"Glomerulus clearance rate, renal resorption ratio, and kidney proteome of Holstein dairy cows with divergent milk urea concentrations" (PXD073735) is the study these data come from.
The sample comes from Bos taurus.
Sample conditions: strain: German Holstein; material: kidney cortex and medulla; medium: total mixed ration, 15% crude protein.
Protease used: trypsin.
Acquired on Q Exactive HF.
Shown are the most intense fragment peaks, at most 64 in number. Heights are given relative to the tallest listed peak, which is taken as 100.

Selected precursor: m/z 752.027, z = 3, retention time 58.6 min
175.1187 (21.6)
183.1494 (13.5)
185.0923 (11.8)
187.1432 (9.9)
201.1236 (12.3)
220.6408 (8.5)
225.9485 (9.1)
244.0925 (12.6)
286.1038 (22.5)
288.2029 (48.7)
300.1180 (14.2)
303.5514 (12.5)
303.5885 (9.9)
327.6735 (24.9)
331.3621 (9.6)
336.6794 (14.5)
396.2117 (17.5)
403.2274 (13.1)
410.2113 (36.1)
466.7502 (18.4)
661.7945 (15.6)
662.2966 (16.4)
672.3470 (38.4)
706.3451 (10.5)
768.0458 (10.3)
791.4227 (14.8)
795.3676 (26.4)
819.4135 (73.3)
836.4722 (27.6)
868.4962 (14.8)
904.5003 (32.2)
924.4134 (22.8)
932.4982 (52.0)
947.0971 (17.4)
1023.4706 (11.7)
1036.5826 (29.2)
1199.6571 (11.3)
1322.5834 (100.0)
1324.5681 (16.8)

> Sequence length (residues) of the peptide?
Number of residues: 19.

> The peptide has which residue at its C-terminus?
Arginine [R].

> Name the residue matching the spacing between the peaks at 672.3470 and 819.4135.
A residue mass of 147.0684, that of phenylalanine (F), matches the observed gap of 147.0665.

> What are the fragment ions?
y1 +R (175.1187), y2 +I (288.2029), y3 +D (403.2274), y6 +NYD (795.3676), y7 +E (924.4134), y8 +V (1023.4706), y11 +PSD (1322.5834), y11^2 (661.7945), b6 (672.3470), b6^2 (336.6794), b7 +F (819.4135), b7^2 (410.2113), b8 +I (932.4982), b8^2 (466.7502), b6-H2O^2 (327.6735), b8-CH4SO (868.4962), a7 (791.4227), a8 (904.5003), internal PS (185.0923), internal EN (244.0925), internal PSD (300.1180), y11^2 iso1 (662.2966)

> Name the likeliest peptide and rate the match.
GRPITM[Oxidation]FIPSDVENYDDIR
Est. probability: 90%

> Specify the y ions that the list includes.
y1, y2, y3, y6, y7, y8 and y11.

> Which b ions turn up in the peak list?
b6, b7 and b8.

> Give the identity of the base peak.
m/z: 1322.5834 | Ion: y11 | Description: the last 11 residues (PSDVENYDDIR), charge 1+